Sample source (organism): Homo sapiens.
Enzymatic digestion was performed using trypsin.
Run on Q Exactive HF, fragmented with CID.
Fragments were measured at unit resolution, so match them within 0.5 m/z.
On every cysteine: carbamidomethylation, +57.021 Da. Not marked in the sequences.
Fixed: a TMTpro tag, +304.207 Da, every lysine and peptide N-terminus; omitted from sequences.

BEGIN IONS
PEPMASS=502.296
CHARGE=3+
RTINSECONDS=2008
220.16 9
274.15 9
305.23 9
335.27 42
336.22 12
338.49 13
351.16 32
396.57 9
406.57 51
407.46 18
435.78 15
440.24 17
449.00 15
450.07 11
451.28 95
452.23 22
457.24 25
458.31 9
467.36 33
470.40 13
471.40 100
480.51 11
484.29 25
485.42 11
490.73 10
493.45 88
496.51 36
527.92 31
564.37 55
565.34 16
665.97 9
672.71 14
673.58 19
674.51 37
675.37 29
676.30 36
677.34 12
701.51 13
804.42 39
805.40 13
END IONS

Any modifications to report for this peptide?
Modifications to report: none.

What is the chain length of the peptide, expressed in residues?
7 residues in total.

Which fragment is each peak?
y1 at 451.28, y2 at 564.37, y3 at 701.51, y3^2+ at 351.16, b3 at 676.30, b4 at 804.42, b5^2+ at 471.40, b6^2+ at 527.92, parent-18^3+ at 496.51, y1 iso1 at 452.23, y2 iso1 at 565.34, b3 iso1 at 677.34, b4 iso1 at 805.40

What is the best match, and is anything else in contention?
QNEQHIK
Probability: 0.95

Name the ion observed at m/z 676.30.
The m/z 676.30 peak is b3, meaning the first 3 residues (QNE), charge 1+.